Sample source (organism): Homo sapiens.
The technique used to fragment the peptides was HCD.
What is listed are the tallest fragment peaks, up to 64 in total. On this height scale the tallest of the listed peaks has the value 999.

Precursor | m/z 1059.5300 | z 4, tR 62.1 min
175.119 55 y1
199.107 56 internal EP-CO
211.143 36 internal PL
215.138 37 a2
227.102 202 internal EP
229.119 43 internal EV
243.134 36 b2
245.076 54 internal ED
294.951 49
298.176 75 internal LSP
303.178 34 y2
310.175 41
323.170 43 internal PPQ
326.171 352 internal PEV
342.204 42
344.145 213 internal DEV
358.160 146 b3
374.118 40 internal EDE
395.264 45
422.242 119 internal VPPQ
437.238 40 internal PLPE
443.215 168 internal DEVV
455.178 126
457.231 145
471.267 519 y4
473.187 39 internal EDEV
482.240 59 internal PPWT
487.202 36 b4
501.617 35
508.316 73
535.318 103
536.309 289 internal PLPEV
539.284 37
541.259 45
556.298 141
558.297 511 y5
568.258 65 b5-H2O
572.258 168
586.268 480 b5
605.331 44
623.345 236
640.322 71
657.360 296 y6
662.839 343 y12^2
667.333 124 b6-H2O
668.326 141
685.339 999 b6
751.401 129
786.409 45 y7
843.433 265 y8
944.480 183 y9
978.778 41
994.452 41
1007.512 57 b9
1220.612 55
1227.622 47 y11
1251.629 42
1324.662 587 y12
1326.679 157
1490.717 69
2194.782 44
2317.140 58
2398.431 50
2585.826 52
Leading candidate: LEDEVVPPQVLSEPN[Deamidated]EEAGAALSPLPEVPPWTGEVSPAQR (low, 60%) or LEDEVVPPQVLSEPNEEAGAALSPLPEVPPWTGEVSPAQR selected as M+1 (very low, 25%)
The 1 Da shift has two readings: isotope or deamidation.
Protein: Natriuretic peptides A (NPPA, P01160)
Position in protein: 53-92
Neutral mass: 4234.091 Da